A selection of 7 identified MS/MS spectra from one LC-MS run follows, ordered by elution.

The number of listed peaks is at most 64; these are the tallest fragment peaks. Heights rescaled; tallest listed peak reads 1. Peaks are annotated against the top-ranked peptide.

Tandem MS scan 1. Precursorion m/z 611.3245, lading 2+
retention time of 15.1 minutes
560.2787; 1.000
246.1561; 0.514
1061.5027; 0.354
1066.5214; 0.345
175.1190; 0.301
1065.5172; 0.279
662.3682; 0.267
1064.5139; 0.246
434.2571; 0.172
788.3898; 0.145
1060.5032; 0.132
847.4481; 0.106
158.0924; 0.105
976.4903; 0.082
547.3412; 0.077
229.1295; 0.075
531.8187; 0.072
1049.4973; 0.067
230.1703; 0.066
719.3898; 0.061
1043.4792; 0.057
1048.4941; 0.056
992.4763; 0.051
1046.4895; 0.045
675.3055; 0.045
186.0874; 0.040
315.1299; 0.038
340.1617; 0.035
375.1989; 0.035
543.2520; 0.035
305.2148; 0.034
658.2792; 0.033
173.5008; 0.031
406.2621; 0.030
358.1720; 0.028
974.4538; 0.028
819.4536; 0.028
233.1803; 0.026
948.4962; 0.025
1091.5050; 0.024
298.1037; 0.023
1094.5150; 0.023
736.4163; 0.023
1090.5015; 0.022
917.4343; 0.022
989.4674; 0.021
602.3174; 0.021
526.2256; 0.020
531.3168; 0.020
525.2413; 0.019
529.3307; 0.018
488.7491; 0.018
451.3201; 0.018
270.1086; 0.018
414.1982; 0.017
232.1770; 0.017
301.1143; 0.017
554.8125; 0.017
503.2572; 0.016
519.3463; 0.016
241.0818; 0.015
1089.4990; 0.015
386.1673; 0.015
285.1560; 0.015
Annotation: 175.12 [y1] | 246.16 [y2] | 375.20 [y3] | 503.26 [y4] | 560.28 [y5] | 675.31 [y6] | 788.39 [y7] | 434.26 [b1] | 547.34 [b2] | 662.37 [b3] | 719.39 [b4] | 847.45 [b5] | 976.49 [b6] | 158.09 [y1-NH3] | 229.13 [y2-NH3] | 358.17 [y3-NH3] | 543.25 [y5-NH3] | 658.28 [y6-NH3] | 529.33 [b2-H2O] | 406.26 [a1] | 519.35 [a2] | 819.45 [a5] | 948.50 [a6] | 602.32 [p-H2O^2+] | 186.09 [internal GQ] | 301.11 [internal DGQ] | 315.13 [internal GQE] | 386.17 [internal GQEA] | 414.20 [internal LDGQ] | 305.21 [whole tag]
Hits:
#1 (+304.21)-ELDGQEAR: 0.99
Precursor error: +1.9 ppm | Explained intensity: 60%

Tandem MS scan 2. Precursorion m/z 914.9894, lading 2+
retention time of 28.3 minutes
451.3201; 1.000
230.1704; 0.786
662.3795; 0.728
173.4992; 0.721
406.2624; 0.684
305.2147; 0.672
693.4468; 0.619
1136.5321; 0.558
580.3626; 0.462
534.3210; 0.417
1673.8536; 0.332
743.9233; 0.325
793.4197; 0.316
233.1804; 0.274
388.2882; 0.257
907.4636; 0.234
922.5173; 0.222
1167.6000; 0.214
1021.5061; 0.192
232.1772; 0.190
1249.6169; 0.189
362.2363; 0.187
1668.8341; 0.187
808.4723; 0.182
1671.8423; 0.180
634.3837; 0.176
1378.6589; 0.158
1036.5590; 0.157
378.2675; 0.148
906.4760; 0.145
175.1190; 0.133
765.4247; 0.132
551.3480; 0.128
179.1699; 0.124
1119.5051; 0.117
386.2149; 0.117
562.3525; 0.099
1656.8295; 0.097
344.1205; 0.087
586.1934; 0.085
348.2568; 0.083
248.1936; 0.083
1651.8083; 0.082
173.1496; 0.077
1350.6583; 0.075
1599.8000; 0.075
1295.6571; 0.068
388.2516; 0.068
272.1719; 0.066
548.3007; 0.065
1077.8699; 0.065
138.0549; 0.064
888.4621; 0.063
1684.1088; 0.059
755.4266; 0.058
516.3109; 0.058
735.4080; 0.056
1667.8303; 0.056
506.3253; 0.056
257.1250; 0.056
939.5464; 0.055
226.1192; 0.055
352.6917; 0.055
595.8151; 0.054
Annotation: 451.32 [y1] | 580.36 [y2] | 693.45 [y3] | 808.47 [y4] | 922.52 [y5] | 1036.56 [y6] | 1167.60 [y7] | 1295.66 [y8] | 406.26 [b1] | 534.32 [b2] | 662.38 [b3] | 793.42 [b4] | 907.46 [b5] | 1021.51 [b6] | 1136.53 [b7] | 1249.62 [b8] | 1378.66 [b9] | 562.35 [y2-H2O] | 516.31 [b2-H2O] | 1119.51 [b7-NH3] | 378.27 [a1] | 506.33 [a2] | 634.38 [a3] | 765.42 [a4] | 1350.66 [a9] | 906.48 [p-NH3^2+] | 257.13 [internal QQ] | 344.12 [internal NND] | 305.21 [whole tag]
Hits:
#1 (+304.21)-TQQMNNDLEK(+304.21): 0.99
Precursor error: -0.2 ppm | Explained intensity: 61% | Source protein: Coiled coil domain containing 88A (Ccdc88a, A0ABK0LW68) | Residues: 918-927

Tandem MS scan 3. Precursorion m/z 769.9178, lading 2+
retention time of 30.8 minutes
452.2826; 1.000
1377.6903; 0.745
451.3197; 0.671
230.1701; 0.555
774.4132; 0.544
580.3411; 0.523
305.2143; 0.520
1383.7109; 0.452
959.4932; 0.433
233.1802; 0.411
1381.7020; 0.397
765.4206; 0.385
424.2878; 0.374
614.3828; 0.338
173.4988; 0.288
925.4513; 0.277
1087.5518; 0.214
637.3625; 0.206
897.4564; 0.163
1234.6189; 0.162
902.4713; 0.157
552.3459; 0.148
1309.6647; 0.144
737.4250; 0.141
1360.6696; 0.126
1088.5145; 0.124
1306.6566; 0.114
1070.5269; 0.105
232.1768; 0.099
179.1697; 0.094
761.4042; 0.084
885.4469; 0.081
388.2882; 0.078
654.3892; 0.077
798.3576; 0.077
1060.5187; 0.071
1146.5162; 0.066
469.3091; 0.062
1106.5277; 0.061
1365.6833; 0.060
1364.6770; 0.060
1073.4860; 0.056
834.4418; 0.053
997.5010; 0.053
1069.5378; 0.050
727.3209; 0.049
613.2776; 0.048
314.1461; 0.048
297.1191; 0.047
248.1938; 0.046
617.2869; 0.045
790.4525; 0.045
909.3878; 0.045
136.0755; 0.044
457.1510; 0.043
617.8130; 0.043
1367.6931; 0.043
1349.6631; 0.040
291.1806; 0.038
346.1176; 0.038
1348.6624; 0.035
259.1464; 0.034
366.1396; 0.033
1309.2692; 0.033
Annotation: 451.32 [y1] | 614.38 [y2] | 774.41 [y3] | 902.47 [y4] | 959.49 [y5] | 1087.55 [y6] | 452.28 [b1] | 580.34 [b2] | 637.36 [b3] | 765.42 [b4] | 925.45 [b5] | 1088.51 [b6] | 885.45 [y4-NH3] | 1070.53 [y6-NH3] | 424.29 [a1] | 552.35 [a2] | 737.43 [a4] | 897.46 [a5] | 1060.52 [a6] | 761.40 [p-NH3^2+] | 314.15 [internal QGQ] | 346.12 [internal GQC(+57.02)] | 136.08 [immonium Y] | 305.21 [whole tag]
Hits:
#1 (+304.21)-FQGQC(+57.02)YK(+304.21): 0.99
Precursor error: +0.1 ppm | Explained intensity: 57%

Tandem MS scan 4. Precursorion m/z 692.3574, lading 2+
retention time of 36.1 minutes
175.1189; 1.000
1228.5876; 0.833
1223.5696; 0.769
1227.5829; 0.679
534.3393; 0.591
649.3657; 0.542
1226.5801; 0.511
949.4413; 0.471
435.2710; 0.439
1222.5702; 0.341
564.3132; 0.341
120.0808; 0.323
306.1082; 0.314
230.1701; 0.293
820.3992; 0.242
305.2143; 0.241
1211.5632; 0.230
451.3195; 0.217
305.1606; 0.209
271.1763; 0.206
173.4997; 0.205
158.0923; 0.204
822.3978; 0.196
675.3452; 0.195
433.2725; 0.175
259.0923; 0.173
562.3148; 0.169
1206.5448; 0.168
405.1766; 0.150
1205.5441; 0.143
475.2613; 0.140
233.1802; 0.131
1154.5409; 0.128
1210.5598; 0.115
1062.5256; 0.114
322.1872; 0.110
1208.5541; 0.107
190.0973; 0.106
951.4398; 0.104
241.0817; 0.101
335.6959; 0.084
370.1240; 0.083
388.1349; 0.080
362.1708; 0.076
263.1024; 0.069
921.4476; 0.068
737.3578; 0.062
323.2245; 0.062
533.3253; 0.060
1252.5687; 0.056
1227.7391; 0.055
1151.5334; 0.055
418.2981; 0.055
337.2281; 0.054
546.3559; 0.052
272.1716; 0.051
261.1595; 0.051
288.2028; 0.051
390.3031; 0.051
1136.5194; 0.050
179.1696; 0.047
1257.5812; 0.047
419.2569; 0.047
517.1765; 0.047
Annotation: 175.12 [y1] | 322.19 [y2] | 435.27 [y3] | 564.31 [y4] | 822.40 [y6] | 951.44 [y7] | 433.27 [b1] | 562.31 [b2] | 820.40 [b4] | 949.44 [b5] | 1062.53 [b6] | 158.09 [y1-NH3] | 305.16 [y2-NH3] | 675.35 [y5-H2O] | 921.45 [a5] | 370.12 [internal EEE-H2O] | 388.13 [internal EEE] | 517.18 [internal EEEE] | 120.08 [immonium F] | 305.21 [whole tag]
Hits:
#1 (+304.21)-QEEEELFR: 0.99
Precursor error: -0.0 ppm | Explained intensity: 37% | Source protein: GRB10 interacting GYF protein 1 (Gigyf1, A0ABK0LD97) | Residues: 760-767

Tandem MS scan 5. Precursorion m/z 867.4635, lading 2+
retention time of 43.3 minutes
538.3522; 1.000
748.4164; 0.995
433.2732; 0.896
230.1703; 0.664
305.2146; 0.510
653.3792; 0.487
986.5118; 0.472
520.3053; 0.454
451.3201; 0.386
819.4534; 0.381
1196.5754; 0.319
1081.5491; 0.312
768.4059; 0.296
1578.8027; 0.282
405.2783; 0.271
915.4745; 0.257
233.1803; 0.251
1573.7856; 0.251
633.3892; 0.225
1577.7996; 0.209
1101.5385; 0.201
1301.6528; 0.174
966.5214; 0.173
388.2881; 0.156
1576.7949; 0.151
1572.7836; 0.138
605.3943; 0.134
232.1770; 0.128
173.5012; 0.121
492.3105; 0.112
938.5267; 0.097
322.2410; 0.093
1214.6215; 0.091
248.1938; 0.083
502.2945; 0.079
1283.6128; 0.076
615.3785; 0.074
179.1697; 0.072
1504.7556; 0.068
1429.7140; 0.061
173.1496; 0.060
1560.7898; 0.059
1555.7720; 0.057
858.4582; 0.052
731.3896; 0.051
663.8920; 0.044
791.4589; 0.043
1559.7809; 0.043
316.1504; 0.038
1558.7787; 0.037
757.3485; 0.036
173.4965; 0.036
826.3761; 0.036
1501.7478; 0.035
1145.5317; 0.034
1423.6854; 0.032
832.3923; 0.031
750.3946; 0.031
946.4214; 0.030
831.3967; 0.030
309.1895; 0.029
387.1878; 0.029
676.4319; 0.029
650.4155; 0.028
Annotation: 451.32 [y1] | 538.35 [y2] | 653.38 [y3] | 768.41 [y4] | 915.47 [y5] | 986.51 [y6] | 1101.54 [y7] | 1214.62 [y8] | 1301.65 [y9] | 433.27 [b1] | 520.31 [b2] | 633.39 [b3] | 748.42 [b4] | 819.45 [b5] | 966.52 [b6] | 1081.55 [b7] | 1196.58 [b8] | 1283.61 [b9] | 750.39 [y4-H2O] | 502.29 [b2-H2O] | 615.38 [b3-H2O] | 731.39 [b4-NH3] | 405.28 [a1] | 492.31 [a2] | 605.39 [a3] | 791.46 [a5] | 938.53 [a6] | 858.46 [p-H2O^2+] | 316.15 [internal SLD] | 387.19 [internal SLDA] | 305.21 [whole tag]
Hits:
#1 (+304.21)-QSLDAFDDSK(+304.21): 0.99
Precursor error: -0.2 ppm | Explained intensity: 72% | Source protein: Scaffold attachment factor B2 (Safb2, A0A8I6AJV7) | Residues: 149-158

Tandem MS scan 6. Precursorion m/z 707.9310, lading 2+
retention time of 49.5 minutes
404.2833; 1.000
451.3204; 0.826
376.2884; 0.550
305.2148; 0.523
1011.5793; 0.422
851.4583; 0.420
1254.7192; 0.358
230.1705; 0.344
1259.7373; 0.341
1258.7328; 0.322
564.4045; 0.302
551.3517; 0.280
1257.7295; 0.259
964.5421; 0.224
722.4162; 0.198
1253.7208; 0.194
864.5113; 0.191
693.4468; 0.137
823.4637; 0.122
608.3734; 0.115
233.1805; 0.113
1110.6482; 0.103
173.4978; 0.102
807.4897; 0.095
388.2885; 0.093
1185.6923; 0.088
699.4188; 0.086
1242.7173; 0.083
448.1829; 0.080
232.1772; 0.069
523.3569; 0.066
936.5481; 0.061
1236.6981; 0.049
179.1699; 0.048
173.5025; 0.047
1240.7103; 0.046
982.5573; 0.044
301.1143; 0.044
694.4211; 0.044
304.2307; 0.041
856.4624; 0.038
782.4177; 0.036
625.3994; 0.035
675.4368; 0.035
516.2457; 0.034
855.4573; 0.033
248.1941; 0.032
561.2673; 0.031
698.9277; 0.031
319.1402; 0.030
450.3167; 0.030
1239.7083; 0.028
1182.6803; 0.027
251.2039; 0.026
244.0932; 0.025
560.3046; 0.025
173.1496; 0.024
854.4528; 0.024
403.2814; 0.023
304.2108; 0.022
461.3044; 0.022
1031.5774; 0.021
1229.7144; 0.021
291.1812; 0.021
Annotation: 451.32 [y1] | 564.40 [y2] | 693.45 [y3] | 807.49 [y4] | 864.51 [y5] | 1011.58 [y6] | 404.28 [b1] | 551.35 [b2] | 608.37 [b3] | 722.42 [b4] | 851.46 [b5] | 964.54 [b6] | 675.44 [y3-H2O] | 376.29 [a1] | 523.36 [a2] | 694.42 [a4] | 823.46 [a5] | 936.55 [a6] | 698.93 [p-H2O^2+] | 699.42 [p-NH3^2+] | 244.09 [internal NE] | 301.11 [internal GNE] | 319.14 [internal FGN] | 448.18 [internal FGNE] | 305.21 [whole tag]
Hits:
#1 (+304.21)-VFGNEIK(+304.21): 0.99
Precursor error: -0.2 ppm | Explained intensity: 64%

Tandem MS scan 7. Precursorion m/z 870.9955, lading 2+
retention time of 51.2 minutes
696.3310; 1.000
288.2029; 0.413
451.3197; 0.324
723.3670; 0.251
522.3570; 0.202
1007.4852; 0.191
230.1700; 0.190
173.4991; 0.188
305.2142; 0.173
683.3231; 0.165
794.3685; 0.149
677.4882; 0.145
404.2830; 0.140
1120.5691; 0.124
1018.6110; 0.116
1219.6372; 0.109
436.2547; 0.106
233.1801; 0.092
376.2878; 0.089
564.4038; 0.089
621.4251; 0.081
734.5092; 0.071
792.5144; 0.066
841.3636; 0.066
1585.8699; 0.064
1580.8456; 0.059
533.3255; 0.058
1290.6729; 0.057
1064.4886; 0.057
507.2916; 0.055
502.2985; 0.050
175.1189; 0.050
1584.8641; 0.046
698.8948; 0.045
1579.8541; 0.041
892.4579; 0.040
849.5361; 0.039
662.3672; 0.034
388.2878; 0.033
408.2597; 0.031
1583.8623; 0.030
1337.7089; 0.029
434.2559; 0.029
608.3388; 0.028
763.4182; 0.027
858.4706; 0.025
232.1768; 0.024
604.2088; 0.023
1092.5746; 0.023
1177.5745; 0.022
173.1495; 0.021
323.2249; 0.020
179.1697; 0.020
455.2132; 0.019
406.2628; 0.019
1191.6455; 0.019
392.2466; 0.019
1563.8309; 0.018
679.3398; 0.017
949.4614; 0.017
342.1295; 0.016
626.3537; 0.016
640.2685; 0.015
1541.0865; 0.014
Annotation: 451.32 [y1] | 522.36 [y2] | 621.43 [y3] | 734.51 [y4] | 849.54 [y5] | 1337.71 [y9] | 404.28 [b1] | 892.46 [b5] | 1007.49 [b6] | 1120.57 [b7] | 1219.64 [b8] | 1290.67 [b9] | 376.29 [a1] | 1092.57 [a7] | 1191.65 [a8] | 305.21 [whole tag]
Hits:
#1 (+304.21)-VC(+57.02)VNDDLVAK(+304.21): 0.99
Precursor error: +1.6 ppm | Explained intensity: 29%

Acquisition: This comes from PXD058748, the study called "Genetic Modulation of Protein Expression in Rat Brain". Organism of origin: Rattus norvegicus. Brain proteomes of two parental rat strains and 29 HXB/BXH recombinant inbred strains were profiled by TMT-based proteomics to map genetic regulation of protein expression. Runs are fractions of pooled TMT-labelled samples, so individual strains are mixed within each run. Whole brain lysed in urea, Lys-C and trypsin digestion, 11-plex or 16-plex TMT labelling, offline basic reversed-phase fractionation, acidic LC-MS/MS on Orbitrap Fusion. Conditions of this sample: material: whole brain. Proteins were subjected to digestion with trypsin. Note that the data were acquired on Orbitrap Fusion with HCD fragmentation.